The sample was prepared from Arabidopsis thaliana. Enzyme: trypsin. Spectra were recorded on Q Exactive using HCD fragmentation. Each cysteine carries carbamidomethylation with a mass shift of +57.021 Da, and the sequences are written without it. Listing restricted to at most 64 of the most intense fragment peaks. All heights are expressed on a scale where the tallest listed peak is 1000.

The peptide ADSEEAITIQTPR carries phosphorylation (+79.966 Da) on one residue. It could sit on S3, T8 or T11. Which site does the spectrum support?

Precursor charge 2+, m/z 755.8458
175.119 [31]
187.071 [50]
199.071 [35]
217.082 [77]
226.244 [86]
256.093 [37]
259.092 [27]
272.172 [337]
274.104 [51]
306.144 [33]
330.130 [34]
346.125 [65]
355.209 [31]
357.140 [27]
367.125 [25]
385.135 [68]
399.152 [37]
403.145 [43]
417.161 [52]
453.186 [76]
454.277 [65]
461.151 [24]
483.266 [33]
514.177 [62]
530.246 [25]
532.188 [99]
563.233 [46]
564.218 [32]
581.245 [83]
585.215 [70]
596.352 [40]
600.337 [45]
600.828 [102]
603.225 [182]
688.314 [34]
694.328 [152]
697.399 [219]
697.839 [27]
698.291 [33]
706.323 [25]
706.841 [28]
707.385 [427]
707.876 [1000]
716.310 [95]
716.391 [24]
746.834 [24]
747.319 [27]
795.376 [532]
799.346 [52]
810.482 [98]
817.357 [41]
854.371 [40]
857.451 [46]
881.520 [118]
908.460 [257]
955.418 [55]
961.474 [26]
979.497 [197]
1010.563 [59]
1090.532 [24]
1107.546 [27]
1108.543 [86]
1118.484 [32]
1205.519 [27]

T11 bears the modification, and the peptide is ADSEEAITIQT[+79.9663]PR. Fits T11, not T8: y3 at 453.186, y4 at 581.245 and y5 at 694.328. Ion evidence (y6 at 795.376, y7 at 908.460 and y8 at 979.497) fits T11, not S3.

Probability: 0.99
Explained peaks: 795.376 = y6, 272.172 = y2, 908.460 = y7, 697.399 = y6-98, 979.497 = y8, 603.225 = b6, 694.328 = y5, 881.520 = y8-98, 532.188 = b5, 810.482 = y7-98, 716.310 = b7, 1108.543 = y9, 581.245 = y4, 217.082 = int SE, 453.186 = y3, 585.215 = b6-18, 385.135 = b4-18, 346.125 = int SEE, 514.177 = b5-18, 1010.563 = y9-98, 417.161 = int SEEA, 799.346 = b8-18, 274.104 = b3, 187.071 = b2, 563.233 = y4-18, 403.145 = b4, 817.357 = b8, 596.352 = y5-98, 256.093 = b3-18, 199.071 = int SE-18, 688.314 = a7, 330.130 = int EEA, 483.266 = y4-98, 564.218 = y4-17, 175.119 = y1, 355.209 = y3-98, 259.092 = int EE, 461.151 = int DSEE, 746.834 = parent-18^2, 1090.532 = y9-18